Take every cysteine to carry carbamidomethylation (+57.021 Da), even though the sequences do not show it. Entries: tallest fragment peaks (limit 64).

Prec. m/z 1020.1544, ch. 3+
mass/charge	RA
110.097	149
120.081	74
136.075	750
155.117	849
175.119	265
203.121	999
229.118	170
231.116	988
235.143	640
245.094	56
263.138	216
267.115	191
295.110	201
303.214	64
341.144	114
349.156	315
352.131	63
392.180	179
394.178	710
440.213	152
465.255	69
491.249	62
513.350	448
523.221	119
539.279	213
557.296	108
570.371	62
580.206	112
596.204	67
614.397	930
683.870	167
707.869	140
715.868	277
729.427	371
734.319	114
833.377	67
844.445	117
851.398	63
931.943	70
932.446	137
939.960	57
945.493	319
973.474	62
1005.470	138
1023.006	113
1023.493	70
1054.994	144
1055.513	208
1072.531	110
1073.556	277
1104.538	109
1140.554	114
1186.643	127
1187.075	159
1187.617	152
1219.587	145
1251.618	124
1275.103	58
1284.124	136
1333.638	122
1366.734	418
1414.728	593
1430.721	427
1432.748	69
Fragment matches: 175.119 [y1 +R], 303.214 [y2 +K], 513.350 [y4 +PI], 614.397 [y5 +T], 729.427 [y6 +D], 844.445 [y7 +D], 945.493 [y8 +T], 1073.556 [y9 +Q], 1186.643 [y10 +L], 1414.728 [y12 +PM], 707.869 [y12++], 931.943 [y16++], 1005.470 [y17++ +M[Oxidation]], 1054.994 [y18++ +V], 1104.538 [y19++ +V], 231.116 [b2 +VM], 394.178 [b3 +Y], 851.398 [b8], 973.474 [y17-CH4SO++], 1023.006 [y18-CH4SO++], 1072.531 [y19-CH4SO++], 1275.103 [y23-NH3++], 833.377 [b8-H2O], 932.446 [b9-H2O], 203.121 [a2], 229.118 [internal VE], 235.143 [internal YV-CO], 263.138 [internal YV], 267.115 [internal MY-CO], 295.110 [internal MY], 352.131 [internal M[Oxidation]GF], 392.180 [internal YVE], 523.221 [internal MYVE], 120.081 [Imm-F], 136.075 [Imm-Y]
Match: VMYVEGTAVVM[Oxidation]GFEDPMLQTDDTPIKR, probability 75% / VMYVEGTAVVMGFEDPM[Oxidation]LQTDDTPIKR, probability 25%
Source protein: Ubiquitin carboxyl-terminal hydrolase MINDY-3 (MINDY3, Q9H8M7) | Protein positions: 397-423 | Organism: Homo sapiens | Measured neutral mass: 3057.441 Da

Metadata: Organism: Homo sapiens. Protease for the digest: trypsin. Precursor fragmentation: HCD.